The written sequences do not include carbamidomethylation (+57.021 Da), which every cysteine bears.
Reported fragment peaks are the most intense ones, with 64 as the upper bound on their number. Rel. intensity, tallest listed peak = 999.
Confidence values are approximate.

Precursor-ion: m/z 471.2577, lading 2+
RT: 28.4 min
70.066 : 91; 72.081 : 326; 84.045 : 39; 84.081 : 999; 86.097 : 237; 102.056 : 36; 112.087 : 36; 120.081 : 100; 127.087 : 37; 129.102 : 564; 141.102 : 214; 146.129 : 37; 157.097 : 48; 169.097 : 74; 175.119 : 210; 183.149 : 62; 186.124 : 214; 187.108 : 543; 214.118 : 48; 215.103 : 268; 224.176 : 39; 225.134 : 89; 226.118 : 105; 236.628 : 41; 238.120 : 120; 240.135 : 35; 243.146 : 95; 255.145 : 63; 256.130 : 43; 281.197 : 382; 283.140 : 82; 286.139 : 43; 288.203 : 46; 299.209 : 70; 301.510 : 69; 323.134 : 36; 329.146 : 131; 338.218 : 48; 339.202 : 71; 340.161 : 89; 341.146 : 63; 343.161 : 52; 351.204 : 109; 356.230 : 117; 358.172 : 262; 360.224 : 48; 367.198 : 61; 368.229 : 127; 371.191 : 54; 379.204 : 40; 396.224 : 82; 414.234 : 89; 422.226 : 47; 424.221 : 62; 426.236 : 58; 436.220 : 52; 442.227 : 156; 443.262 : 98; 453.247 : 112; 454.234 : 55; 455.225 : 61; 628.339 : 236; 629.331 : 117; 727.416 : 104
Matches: {"DVVGVPAER": "98%"}
Theoretical neutral mass: 940.4978 Da
Measured neutral mass: 940.501 Da
Order not shown by the fragments: D1-V2, P6-E8
Annotation:
70.066 → immonium P
72.081 → immonium V
84.045 → immonium E-H2O
102.056 → immonium E
112.087 → immonium R-NH3
175.119 → y1
187.108 → a2
215.103 → b2
236.628 → y4^2
358.172 → y3-NH3
371.191 → b4
454.234 → y4-H2O
455.225 → y4-NH3
628.339 → y6
727.416 → y7

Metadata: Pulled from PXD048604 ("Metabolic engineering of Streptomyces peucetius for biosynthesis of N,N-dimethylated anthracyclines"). The material is from Streptomyces peucetius subsp. caesius. For digestion, trypsin was used. Spectra were acquired by HCD fragmentation; the instrument was Q Exactive HF.